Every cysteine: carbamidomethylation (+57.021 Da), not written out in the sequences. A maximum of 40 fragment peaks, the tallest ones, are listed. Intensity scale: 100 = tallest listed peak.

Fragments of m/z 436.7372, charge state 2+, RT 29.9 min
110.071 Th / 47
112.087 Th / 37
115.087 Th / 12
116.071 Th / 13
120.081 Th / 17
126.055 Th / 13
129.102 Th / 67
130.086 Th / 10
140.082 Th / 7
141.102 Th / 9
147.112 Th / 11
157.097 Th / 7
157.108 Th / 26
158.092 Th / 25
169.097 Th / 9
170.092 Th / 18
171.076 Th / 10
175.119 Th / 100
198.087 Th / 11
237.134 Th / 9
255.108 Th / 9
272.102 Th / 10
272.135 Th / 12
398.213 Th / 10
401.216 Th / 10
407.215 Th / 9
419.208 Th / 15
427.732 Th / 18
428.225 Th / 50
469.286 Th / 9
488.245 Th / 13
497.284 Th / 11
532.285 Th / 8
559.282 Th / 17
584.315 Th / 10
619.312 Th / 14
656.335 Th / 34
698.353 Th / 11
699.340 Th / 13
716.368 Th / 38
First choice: RPSGVSNR - 99%
Modified residues: none
Chemical formula: C34H61N15O12
Explained intensity: 61%
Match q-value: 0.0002
Order taken from the database: none
Fragment annotation:
m/z 112.09: imm R-NH3
m/z 129.10: internal-GV-CO
m/z 157.10: internal-GV
m/z 157.11: y1-H2O
m/z 158.09: y1-NH3
m/z 175.12: y1
m/z 237.13: b2-NH3
m/z 272.14: y2-NH3
m/z 398.21: b4
m/z 427.73: p-H2O^2
m/z 428.23: p-NH3^2
m/z 469.29: a5
m/z 497.28: b5
m/z 532.29: y5
m/z 584.32: b6
m/z 619.31: y6
m/z 698.35: b7
m/z 699.34: y7-NH3
m/z 716.37: y7

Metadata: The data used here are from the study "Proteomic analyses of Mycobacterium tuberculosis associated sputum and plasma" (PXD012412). The study covers Mycobacterium tuberculosis and Homo sapiens. Sample conditions: extract: FASP tryptic digest. For digestion, trypsin was used. Peptides were fragmented with HCD and the spectra were recorded on Q Exactive.